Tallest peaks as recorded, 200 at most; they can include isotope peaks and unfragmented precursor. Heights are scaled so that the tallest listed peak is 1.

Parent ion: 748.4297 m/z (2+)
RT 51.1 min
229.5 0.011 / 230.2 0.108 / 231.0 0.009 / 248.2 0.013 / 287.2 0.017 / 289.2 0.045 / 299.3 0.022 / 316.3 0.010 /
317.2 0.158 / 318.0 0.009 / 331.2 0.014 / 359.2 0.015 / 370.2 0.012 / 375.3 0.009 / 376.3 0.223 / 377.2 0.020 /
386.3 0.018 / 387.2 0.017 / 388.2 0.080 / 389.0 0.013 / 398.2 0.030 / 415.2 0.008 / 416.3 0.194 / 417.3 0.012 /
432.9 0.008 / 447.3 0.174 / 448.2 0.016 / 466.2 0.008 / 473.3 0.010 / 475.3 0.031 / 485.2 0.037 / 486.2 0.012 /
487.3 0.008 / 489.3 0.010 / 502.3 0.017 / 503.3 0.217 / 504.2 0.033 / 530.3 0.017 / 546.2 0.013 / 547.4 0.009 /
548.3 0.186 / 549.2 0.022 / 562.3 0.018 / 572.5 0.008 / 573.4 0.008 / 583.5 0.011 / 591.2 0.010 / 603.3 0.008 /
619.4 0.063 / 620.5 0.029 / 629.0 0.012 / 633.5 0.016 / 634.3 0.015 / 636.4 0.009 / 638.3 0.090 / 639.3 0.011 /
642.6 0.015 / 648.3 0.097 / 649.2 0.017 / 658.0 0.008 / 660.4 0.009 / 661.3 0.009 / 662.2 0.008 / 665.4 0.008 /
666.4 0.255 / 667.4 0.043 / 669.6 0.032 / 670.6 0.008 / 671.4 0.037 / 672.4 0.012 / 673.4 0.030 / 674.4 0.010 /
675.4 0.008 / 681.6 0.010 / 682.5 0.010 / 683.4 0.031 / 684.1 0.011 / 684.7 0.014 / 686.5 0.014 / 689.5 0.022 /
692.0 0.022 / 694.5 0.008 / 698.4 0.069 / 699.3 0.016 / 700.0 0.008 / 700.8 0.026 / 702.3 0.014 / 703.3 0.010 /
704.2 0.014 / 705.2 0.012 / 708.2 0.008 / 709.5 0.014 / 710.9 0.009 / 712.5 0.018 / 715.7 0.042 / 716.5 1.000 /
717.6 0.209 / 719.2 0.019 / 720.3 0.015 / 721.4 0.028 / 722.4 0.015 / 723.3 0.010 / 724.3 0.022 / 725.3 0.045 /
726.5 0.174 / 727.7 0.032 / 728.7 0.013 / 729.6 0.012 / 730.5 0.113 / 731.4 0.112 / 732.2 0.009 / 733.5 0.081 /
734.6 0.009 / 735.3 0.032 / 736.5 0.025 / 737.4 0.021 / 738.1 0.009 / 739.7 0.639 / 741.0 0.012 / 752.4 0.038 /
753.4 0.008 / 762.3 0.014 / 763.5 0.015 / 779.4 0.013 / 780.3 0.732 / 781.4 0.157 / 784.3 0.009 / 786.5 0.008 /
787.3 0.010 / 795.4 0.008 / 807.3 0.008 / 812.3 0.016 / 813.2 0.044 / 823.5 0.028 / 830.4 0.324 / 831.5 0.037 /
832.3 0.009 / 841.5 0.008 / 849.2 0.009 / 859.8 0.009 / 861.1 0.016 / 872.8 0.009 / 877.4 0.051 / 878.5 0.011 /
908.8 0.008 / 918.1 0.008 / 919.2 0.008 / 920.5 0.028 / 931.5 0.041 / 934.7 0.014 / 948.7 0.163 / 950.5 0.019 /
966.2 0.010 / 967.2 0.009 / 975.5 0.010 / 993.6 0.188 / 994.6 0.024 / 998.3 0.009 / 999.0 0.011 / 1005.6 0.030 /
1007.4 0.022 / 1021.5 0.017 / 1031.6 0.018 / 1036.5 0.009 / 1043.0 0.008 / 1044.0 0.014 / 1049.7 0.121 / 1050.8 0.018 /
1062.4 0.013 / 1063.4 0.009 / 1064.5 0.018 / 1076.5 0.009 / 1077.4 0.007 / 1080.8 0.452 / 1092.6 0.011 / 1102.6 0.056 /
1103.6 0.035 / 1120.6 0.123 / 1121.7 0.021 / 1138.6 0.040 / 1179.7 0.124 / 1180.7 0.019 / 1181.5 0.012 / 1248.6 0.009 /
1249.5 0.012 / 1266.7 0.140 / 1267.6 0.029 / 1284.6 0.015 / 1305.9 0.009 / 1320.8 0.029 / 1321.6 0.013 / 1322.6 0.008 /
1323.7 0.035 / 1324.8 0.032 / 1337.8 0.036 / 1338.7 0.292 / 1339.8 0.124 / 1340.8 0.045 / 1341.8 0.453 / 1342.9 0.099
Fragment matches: y1 +K[TMT6plex] at 376.3, y2 +A at 447.3, y3 +T at 548.3, y4 +A at 619.4, y5 +P at 716.5, y6 +N at 830.4, y7 +Y at 993.6, y8 +S at 1080.8, y9 +V at 1179.7, b1 +[TMT6plex]-S at 317.2, b2 +V at 416.3, b3 +S at 503.3, b4 +Y at 666.4, b5 +N at 780.3, b6 +P at 877.4, b8 +AT at 1049.7, b9 +A at 1120.6, y5-H2O at 698.4, b2-H2O at 398.2, b3-H2O at 485.2, b4-H2O at 648.3, b7-NH3 at 931.5, b9-H2O at 1102.6, a1 at 289.2, a2 at 388.2, a3 at 475.3, a5 at 752.4, a7 at 920.5, parent-H2O++ at 739.7, y1 13C at 377.2, b2 13C at 417.3, y2 13C at 448.2, b3-H2O 13C at 486.2, b3 13C at 504.2, y3 13C at 549.2, y4 13C at 620.5, b4-H2O 13C at 649.2, b4 13C at 667.4, y5-H2O 13C at 699.3, y5 13C at 717.6, b5 13C at 781.4, y6 13C at 831.5, b6 13C at 878.5, y7 13C at 994.6, b8 13C at 1050.8, b9 13C at 1121.7, y9 13C at 1180.7
Best candidate: [TMT6plex]-SVSYNPATAK[TMT6plex]
Match confidence: 99%
PTMs: a TMT 6/10/11-plex tag on the N-terminus and a TMT 6/10/11-plex tag on K10 | Monoisotopic mass: 1494.8448 Da | Mass error: +0.0 ppm | Matched intensity: 61% | Taxon: Homo sapiens | Precursor neutral mass: 1494.845 Da | Peptide ends: one end was not made by the enzyme

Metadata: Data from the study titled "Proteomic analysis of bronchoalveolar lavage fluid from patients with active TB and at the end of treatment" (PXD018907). Derived from Homo sapiens. Recorded for this sample: material: bronchoalveolar lavage fluid supernatant; mixed groups: active TB pretreatment and end of treatment in one TMT set; extract: albumin and IgG depleted, C18 StageTip fractionated peptides; fraction: fraction 6. Digested with trypsin. MS instrument: Orbitrap Fusion Lumos | fragmentation: CID. The fragment scans are low resolution (about ±0.5 m/z).